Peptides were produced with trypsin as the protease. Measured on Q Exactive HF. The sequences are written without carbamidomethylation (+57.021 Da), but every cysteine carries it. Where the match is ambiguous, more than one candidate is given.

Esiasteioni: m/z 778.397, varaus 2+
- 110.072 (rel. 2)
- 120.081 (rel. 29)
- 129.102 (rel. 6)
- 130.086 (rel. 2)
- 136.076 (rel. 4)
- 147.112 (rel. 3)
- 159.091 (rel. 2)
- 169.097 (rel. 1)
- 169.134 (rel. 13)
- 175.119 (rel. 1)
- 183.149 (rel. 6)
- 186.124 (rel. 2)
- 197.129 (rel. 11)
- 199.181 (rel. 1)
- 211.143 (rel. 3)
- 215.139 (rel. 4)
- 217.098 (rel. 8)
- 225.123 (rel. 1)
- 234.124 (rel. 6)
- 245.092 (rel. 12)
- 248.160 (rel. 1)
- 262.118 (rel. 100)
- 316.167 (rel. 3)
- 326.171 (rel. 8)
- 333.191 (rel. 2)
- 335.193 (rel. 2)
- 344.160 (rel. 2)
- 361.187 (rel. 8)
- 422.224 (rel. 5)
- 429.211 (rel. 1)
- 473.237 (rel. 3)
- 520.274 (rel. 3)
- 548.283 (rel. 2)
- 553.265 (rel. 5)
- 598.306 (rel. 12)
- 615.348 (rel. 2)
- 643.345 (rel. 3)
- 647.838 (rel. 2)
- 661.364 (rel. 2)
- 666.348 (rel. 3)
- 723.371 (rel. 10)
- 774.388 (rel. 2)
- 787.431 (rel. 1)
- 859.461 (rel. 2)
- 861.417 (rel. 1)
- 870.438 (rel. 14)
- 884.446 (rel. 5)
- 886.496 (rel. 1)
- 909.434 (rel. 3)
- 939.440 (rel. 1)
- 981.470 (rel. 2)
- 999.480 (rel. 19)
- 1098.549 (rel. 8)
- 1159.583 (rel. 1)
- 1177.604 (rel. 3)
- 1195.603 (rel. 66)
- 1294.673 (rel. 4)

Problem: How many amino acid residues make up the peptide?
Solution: 14 residues in total.

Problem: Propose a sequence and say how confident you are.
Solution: FNVPVEFGLMSSTK (0.99)

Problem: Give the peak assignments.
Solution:
b2 262.118
y11 1195.603
imm(F) 120.081
y9 999.480
y8 870.438
VP-CO internal 169.134
y11^2+ 598.306
b2-NH3 245.092
VP internal 197.129
y7 723.371
y10 1098.549
b3 361.187
PVE internal 326.171
a2 234.124
y1-H2O 129.102
y5 553.265
y4 422.224
y12 1294.673
PVEFGL internal 643.345
y6 666.348
y1 147.112
PVEF internal 473.237
y12^2+ 647.838
y9-H2O 981.470
y3 335.193
a3 333.191
b3-NH3 344.160
y1-NH3 130.086
y2 248.160

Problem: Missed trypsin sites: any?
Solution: No.

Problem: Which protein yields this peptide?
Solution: Apolipophorins (100120378, A0A7M7G5E8), residues 2101 to 2114.

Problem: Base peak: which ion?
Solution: Ion: b2. m/z: 262.118. Corresponds to the first 2 residues (FN), charge 1+.